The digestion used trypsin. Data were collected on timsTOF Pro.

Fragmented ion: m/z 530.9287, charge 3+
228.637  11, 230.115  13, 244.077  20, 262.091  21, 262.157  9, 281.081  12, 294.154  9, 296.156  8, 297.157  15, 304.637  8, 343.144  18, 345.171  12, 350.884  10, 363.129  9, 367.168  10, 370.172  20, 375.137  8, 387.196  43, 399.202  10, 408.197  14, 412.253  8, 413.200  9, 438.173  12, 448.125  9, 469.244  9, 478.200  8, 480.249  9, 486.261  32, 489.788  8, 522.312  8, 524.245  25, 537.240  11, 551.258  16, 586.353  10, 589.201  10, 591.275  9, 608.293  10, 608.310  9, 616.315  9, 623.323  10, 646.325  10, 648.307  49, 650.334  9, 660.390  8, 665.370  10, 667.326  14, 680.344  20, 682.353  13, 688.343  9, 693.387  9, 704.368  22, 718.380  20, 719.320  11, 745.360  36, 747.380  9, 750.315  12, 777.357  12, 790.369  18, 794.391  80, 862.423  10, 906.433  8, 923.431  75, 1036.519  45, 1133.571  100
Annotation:
- 387.196: y3 +PDR
- 486.261: y4 +V
- 623.323: y5 +H
- 680.344: y6 +G
- 794.391: y7 +N
- 923.431: y8 +E
- 1036.519: y9 +I
- 1133.571: y10 +P
- 262.091: b2 +C[Carbamidomethyl]T
- 370.172: y3-NH3
- 469.244: y4-NH3
- 777.357: y7-NH3
- 244.077: b2-H2O
- 343.144: b3-H2O
- 537.240: b5-H2O
- 650.334: b6-H2O
- 294.154: int. GHV
- 408.197: int. NGHV
- 438.173: int. ENGH
- 648.307: int. PIENGH
Candidate peptides:
#1 C[Carbamidomethyl]TVPPIENGHVPDR 0.99
PTMs: carbamidomethylation on C1
Monoisotopic mass: 1589.7620 Da
Precursor error: +1.4 ppm
From protein: Complement factor H (A0A8C9YDB2)
Neutral mass: 1589.764 Da
Order not shown by the fragments: C1-T2, V3-P4, P12-R14